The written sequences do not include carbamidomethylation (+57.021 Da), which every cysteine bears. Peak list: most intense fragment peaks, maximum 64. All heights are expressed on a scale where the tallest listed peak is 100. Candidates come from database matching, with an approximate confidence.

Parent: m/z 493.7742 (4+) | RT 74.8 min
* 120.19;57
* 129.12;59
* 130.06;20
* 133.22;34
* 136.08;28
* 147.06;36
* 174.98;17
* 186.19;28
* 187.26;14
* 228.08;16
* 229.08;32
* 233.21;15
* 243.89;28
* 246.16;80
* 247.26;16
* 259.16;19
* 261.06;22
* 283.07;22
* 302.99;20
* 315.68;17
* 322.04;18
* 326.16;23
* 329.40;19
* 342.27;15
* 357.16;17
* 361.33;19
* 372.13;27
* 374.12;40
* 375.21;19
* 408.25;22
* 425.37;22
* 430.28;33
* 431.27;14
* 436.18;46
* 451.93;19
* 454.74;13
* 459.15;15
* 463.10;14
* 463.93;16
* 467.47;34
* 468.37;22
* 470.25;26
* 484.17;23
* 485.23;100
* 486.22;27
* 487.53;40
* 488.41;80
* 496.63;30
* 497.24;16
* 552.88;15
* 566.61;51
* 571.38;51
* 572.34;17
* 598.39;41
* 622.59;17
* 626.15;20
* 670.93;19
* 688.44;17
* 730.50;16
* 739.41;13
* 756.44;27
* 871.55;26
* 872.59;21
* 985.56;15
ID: KQDLLDQFLDGKPLDVK (prob. 0.99)
Molecular formula: C89H146N22O28
Matched intensity: 41%
Backbone bonds with an ion: 11 of 16
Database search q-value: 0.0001
Measured neutral mass: 1971.068 Da
Peak annotations: [(485.23, "b4"), (246.16, "y2"), (129.12, "y1-H2O or b2²⁺"), (120.19, "immonium F"), (566.61, "y10²⁺"), (571.38, "y5"), (436.18, "y8²⁺"), (598.39, "b5"), (147.06, "y1"), (229.08, "a2"), (372.13, "b3"), (486.22, "b4+i"), (756.44, "y7"), (871.55, "y8"), (361.33, "y3"), (357.16, "b6²⁺"), (572.34, "y5+i"), (739.41, "y7-NH3")]

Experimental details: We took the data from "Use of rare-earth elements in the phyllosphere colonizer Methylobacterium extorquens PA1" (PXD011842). Sample origin: Methylorubrum extorquens PA1. Sample details: strain: PA1; material: bacterial cells; setting: in planta (Arabidopsis thaliana phyllosphere). Protease for the digest: trypsin. Instrument and fragmentation method: Orbitrap Fusion, HCD. Expect fragment mass errors of up to 0.5 m/z.